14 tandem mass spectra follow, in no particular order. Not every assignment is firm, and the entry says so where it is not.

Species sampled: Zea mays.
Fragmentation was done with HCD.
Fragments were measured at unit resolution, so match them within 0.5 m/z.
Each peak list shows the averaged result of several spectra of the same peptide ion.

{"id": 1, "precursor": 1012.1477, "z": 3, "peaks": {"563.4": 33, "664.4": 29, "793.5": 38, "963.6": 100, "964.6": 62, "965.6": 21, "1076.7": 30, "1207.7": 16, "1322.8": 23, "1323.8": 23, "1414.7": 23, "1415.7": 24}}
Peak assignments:
mz,ion
563.4,y5
664.4,y6 +T
793.5,y7 +E
963.6,y9 +GL
1076.7,y10 +L
1207.7,y11 +M
1322.8,y12 +D
964.6,y9 13C
1323.8,y12 13C
Leading candidate: N(+0.98)NAIVC(+57.02)NIGHFDNEIDMLGLETYPGVK, probability 40%; or NN(+0.98)AIVC(+57.02)NIGHFDNEIDMLGLETYPGVK, probability 15%; or NNAIVC(+57.02)NIGHFDN(+0.98)EIDMLGLETYPGVK, probability 15%; or NNAIVC(+57.02)N(+0.98)IGHFDNEIDMLGLETYPGVK, probability 15%

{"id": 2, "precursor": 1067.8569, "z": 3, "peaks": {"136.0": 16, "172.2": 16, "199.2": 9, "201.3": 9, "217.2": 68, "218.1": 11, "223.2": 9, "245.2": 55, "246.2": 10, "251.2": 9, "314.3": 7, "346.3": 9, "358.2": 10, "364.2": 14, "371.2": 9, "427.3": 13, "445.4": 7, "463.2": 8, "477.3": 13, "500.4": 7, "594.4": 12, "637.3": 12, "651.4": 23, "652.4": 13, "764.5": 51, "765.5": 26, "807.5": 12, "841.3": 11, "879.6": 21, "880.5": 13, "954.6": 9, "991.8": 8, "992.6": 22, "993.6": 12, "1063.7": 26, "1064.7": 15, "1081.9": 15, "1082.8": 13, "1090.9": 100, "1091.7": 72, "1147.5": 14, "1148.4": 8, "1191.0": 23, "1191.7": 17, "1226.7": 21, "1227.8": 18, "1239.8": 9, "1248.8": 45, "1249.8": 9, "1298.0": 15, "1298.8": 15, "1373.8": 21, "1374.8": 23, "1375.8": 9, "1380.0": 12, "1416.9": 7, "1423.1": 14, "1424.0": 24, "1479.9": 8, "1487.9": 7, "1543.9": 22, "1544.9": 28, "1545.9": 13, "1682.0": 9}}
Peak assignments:
mz,ion
594.4,y5
651.4,y6 +G
764.5,y7 +L
879.6,y8 +D
992.6,y9 +L
1063.7,y10 +A
1226.7,y11 +Y
1373.8,y12 +F
1543.9,y14 +GL
841.3,y15^2 +H
991.8,y18^2 +GDE
1090.9,y20^2 +PT
1147.5,y21^2 +L
1191.0,y22^2 +S
1298.0,y24^2 +VD
1423.1,y26^2 +SY
245.2,b2 +ML
358.2,b3 +I
445.4,b4 +S
223.2,b4^2
427.3,b4-H2O
217.2,a2
1374.8,b26-H2O^2 or b13-H2O
652.4,y6 13C
765.5,y7 13C
880.5,y8 13C
993.6,y9 13C
1064.7,y10 13C
1227.8,y11 13C
Leading candidate: MLISYVDSLPTGDEHGLFYALDLGGTNFR, probability 99%
Bond coverage: 18 of 28

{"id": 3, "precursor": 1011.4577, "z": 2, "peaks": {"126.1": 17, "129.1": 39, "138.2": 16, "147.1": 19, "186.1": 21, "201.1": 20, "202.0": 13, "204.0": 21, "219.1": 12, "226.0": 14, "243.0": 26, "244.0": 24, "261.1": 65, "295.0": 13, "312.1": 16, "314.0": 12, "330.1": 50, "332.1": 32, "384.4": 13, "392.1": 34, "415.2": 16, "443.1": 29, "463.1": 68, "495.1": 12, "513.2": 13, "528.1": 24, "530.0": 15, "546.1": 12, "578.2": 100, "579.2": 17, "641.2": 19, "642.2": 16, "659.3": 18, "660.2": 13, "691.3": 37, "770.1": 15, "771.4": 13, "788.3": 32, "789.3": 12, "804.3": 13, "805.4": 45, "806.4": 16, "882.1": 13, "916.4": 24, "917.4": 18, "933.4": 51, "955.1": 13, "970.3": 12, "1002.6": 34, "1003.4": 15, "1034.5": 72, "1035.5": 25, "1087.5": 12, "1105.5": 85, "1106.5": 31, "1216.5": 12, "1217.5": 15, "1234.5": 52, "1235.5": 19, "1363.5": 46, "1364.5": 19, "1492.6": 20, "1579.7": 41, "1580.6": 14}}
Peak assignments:
mz,ion
147.1,y1 +K
261.1,y2 +N
392.1,y3 +M
463.1,y4 +A
578.2,y5 +D
691.3,y6 +L
805.4,y7 +N
933.4,y8 +Q
1034.5,y9 +T
1105.5,y10 +A
1234.5,y11 +E
1363.5,y12 +E
1492.6,y13 +E
1579.7,y14 +S
955.1,y18^2
201.1,b2 +LS
443.1,b5 +GGQ
659.3,b7 +SE
788.3,b8 +E
917.4,b9 +E
1217.5,b12 +ATQ
129.1,y1-H2O
243.0,y2-H2O
916.4,y8-NH3
1087.5,y10-H2O
1216.5,y11-H2O
513.2,b6-NH3
641.2,b7-H2O
970.3,b10-H2O
415.2,a5
1002.6,precursor-H2O^2
579.2,y5 13C
789.3,b8 13C
806.4,y7 13C
1035.5,y9 13C
1106.5,y10 13C
1235.5,y11 13C
1364.5,y12 13C
1580.6,y14 13C
Leading candidate: LSGGQSEEEATQNLDAMNK, probability 99%
Bond coverage: 16 of 18

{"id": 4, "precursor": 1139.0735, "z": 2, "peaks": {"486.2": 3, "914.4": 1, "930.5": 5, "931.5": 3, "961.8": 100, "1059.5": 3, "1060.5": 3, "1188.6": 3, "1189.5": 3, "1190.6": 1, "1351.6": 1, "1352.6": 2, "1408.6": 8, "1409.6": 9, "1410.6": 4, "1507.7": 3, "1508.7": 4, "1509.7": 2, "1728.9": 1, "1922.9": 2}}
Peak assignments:
mz,ion
931.5,y9
1060.5,y10 +E
1189.5,y11 +E
1352.6,y12 +Y
1409.6,y13 +G
1508.7,y14 +V
1728.9,y16 +GY
1922.9,y18 +PP
961.8,y18^2
914.4,y9-NH3
1190.6,y11 13C
1410.6,y13 13C
1509.7,y14 13C
Leading candidate: LIGAPPGYVGYEEGGQ(+0.98)LTEAVR, probability 90%
Bond coverage: 8 of 21

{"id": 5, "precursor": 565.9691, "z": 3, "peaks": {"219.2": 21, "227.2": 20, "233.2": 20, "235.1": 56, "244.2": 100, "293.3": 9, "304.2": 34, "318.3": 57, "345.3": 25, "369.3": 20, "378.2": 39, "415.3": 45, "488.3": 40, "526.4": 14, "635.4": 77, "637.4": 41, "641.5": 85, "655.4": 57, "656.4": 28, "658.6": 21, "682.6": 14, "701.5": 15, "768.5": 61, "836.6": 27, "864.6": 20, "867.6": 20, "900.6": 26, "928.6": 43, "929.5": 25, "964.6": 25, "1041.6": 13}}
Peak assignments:
mz,ion
244.2,y2 +PK
345.3,y3 +T
655.4,y5 +FY
768.5,y6 +I
867.6,y7 +V
964.6,y8 +P
488.3,b4
635.4,b5 +F
318.3,b5^2
415.3,b7^2 +PP
928.6,b8 +V
1041.6,b9 +I
637.4,y5-H2O
304.2,a3
227.2,b2-H2O or y2-NH3
656.4,y5 13C
929.5,b8 13C
Leading candidate: M(+15.99)PSRFPPVIFYTPK, probability 99%
Bond coverage: 8 of 13

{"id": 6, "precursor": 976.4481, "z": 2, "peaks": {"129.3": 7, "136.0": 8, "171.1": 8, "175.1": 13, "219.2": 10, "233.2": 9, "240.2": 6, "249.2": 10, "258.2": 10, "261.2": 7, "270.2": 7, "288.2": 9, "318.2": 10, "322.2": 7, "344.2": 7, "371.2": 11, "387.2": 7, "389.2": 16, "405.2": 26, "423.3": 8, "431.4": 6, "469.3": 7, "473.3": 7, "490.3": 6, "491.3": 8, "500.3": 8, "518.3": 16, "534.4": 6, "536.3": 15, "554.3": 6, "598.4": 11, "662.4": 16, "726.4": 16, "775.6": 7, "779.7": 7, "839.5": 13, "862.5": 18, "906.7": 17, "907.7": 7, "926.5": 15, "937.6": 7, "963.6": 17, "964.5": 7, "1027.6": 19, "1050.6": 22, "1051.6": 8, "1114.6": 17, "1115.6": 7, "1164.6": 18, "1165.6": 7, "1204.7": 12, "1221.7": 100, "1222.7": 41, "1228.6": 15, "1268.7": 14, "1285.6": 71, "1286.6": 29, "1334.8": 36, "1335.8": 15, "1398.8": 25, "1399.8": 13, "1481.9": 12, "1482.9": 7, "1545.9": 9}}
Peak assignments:
mz,ion
175.1,y1 +R
322.2,y2 +F
469.3,y3 +M(+15.99)
598.4,y4 +E
726.4,y5 +Q
839.5,y6 +I
926.5,y7 +S
1027.6,y8 +T
1114.6,y9 +S
1228.6,y10 +N
1285.6,y11 +G
1398.8,y12 +I
1545.9,y13 +F
219.2,b2 +MS
554.3,b5 +STF
288.2,b3-H2O
389.2,b4-H2O
536.3,b5-H2O
1115.6,y9 13C
1286.6,y11 13C
1399.8,y12 13C
Leading candidate: MSSTFIGNSTSIQEM(+15.99)FR, probability 99%
Bond coverage: 14 of 16

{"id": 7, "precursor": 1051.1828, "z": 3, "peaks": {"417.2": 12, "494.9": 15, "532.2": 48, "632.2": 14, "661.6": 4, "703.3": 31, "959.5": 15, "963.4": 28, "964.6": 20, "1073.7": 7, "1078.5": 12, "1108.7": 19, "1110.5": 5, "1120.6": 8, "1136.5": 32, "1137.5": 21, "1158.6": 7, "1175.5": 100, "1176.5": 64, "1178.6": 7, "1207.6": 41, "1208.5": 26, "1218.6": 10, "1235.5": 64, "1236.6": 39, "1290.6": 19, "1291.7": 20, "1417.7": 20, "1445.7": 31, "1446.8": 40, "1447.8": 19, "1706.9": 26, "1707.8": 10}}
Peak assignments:
mz,ion
632.2,y6
703.3,y7 +A
963.4,y9 +FI
1078.5,y10 +D
1175.5,y11 +P
1290.6,y12 +D
1706.9,y16
1136.5,b9
1235.5,b10 +V
1158.6,y11-NH3
1108.7,y21-H2O^2
1446.8,y26-H2O^2
1207.6,a10
1445.7,b12 or b26^2
964.6,y9 13C
1137.5,b9 13C
1176.5,y11 13C
1236.6,b10 13C
1707.8,y16 13C
Leading candidate: QLRPYMESMVPLPGVYDPDFIAANQGSR, probability 90%
Bond coverage: 9 of 27

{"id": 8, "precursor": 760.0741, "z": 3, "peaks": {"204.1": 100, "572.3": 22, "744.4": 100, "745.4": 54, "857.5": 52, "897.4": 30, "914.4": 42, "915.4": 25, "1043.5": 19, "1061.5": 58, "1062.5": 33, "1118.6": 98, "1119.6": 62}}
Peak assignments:
mz,ion
204.1,y2 +GK
744.4,y7
857.5,y8 +L
1118.6,y11 +GGF
914.4,b10
897.4,b10-NH3
1043.5,b11-H2O
572.3,a6 or b12-H2O^2
1061.5,b11 or y10
745.4,y7 13C
915.4,b10 13C
1119.6,y11 13C
Leading candidate: LVDTNGAGDAFVGGFLSQLVLGK, probability 90%
Bond coverage: 5 of 22

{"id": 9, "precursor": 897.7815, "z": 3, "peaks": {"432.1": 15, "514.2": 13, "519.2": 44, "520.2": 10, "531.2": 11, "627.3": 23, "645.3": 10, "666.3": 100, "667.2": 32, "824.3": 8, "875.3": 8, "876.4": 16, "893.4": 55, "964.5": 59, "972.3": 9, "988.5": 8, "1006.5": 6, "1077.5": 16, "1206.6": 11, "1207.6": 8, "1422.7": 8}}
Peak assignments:
mz,ion
432.1,y4
519.2,y5 +S
666.3,y6 +F
893.4,y8 +QV
964.5,y9 +A
1077.5,y10 +L
1206.6,y11 +E
1422.7,y13 +SE
531.2,b5
875.3,y8-H2O
876.4,y8-NH3
514.2,b5-NH3
627.3,b6-NH3
988.5,b9-NH3
520.2,y5 13C
667.2,y6 13C
1207.6,y11 13C
Leading candidate: LFVGNLPYTYTSEELAQVFSEAGR, probability 90%
Bond coverage: 9 of 23

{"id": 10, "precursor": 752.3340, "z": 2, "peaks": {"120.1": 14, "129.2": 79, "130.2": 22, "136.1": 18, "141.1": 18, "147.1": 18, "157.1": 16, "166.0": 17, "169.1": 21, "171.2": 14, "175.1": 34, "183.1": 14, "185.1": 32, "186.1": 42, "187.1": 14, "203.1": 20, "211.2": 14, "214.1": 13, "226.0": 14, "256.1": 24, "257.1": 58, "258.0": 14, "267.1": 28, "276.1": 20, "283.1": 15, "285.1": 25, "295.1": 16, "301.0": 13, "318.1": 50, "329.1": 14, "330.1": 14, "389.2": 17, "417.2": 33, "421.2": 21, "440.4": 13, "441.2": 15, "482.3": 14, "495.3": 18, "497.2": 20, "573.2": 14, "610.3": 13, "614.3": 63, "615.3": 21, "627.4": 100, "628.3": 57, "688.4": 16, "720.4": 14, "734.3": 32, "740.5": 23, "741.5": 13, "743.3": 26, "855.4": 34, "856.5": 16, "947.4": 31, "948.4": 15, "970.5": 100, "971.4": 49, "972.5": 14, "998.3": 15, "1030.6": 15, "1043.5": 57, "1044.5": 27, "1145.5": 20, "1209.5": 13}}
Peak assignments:
mz,ion
175.1,y1 +R
276.1,y2 +T
389.2,y3 +I
614.3,y5 +PQ
947.4,y8 +GFE
1209.5,y10 +DM(+15.99)
295.1,b2 +M(+15.99)F
157.1,y1-H2O
267.1,a2
120.1,imm(F)
615.3,y5 13C
948.4,y8 13C
Leading candidate: M(+15.99)FDM(+15.99)GFEPQITR, probability 90%
Bond coverage: 6 of 11

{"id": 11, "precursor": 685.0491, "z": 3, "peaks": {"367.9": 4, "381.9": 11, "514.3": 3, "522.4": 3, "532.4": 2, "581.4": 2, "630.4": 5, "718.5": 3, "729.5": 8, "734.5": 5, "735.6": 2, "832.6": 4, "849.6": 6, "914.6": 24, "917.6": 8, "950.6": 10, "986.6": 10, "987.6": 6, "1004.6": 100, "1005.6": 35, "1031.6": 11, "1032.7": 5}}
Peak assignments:
mz,ion
1004.6,y9
381.9,b7^2
849.6,b8 +S
950.6,b9 +T
986.6,y9-H2O
532.4,b5-H2O
1031.6,b10-H2O
522.4,a5
734.5,a7
987.6,y9-H2O 13C
1005.6,y9 13C
1032.7,b10-H2O 13C
Leading candidate: LHIGEVLSTVPTIGFNVEK, probability 60%; or anything else, probability 40%

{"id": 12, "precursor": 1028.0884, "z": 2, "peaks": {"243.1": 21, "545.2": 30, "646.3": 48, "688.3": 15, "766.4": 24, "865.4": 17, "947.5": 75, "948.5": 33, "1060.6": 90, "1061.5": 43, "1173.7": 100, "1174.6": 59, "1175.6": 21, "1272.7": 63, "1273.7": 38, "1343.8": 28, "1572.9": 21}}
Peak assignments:
mz,ion
545.2,y5
646.3,y6 +T
947.5,y9 +STI
1060.6,y10 +I
1173.7,y11 +I
1272.7,y12 +V
1343.8,y13 +A
243.1,y2-NH3
766.4,b7-NH3
865.4,b8-NH3
948.5,y9 13C
1061.5,y10 13C
1174.6,y11 13C
1273.7,y12 13C
Leading candidate: LQELNNAVIISTITGDLIK, probability 90%
Bond coverage: 7 of 18

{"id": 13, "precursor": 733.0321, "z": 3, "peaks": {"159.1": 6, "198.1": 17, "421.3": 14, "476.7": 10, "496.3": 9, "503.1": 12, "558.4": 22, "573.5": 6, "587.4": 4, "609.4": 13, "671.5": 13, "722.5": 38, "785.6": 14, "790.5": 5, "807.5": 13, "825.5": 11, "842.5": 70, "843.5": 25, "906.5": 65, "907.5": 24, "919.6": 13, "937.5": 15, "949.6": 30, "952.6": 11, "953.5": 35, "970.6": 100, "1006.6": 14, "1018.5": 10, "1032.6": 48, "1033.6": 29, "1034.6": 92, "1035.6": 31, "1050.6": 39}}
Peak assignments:
mz,ion
906.5,y7
1034.6,y8 +Q
421.3,b4
722.5,b7 +N(+0.98)GE
949.6,b9 +IN
1050.6,b10 +T
1032.6,b10-H2O
573.5,b11-H2O^2
807.5,a8
159.1,imm(W)
907.5,y7 13C
1033.6,b10-H2O 13C
1035.6,y8 13C
Leading candidate: LLGHN(+0.98)GEINTIQGNLNWM(+15.99)R, probability 80%; or LLGHN(+0.98)GEINTIQGNLNW(+15.99)MR, probability 5%; or anything else, probability 15%

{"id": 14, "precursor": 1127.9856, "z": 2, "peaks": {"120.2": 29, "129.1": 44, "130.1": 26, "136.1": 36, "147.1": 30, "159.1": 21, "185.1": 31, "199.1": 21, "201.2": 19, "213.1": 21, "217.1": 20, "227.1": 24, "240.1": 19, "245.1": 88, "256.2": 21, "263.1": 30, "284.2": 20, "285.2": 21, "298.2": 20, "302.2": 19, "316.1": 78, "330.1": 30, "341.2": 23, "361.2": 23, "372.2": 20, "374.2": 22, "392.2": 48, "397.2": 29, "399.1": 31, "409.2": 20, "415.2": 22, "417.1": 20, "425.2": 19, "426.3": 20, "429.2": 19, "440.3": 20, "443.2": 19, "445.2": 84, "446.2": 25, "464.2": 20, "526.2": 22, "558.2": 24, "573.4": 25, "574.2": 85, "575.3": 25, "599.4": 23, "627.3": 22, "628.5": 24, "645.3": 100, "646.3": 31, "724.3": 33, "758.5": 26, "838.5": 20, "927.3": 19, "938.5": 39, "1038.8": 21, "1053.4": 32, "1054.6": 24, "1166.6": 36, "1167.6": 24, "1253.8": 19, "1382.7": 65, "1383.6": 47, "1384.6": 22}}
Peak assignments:
mz,ion
147.1,y1 +K
397.2,y3 +SY
526.2,y4 +E
129.1,y1-H2O
724.3,y6-H3PO4
938.5,y8-H3PO4
1053.4,y9-H3PO4
1166.6,y10-H3PO4
1382.7,y12-H3PO4
330.1,b3-NH3
445.2,b4-NH3
573.4,b5-H2O
574.2,b5-NH3
645.3,b6-NH3
758.5,b7-NH3
120.2,imm(F)
136.1,imm(Y)
446.2,b4-NH3 13C
575.3,b5-NH3 13C
646.3,b6-NH3 13C
1054.6,y9-H3PO4 13C
1167.6,y10-H3PO4 13C
1383.6,y12-H3PO4 13C
Leading candidate: QAFDEAISELDTLS(+79.97)EESYK, probability 85%; or QAFDEAISELDT(+79.97)LSEESYK, probability 5%
Bond coverage: 3 of 18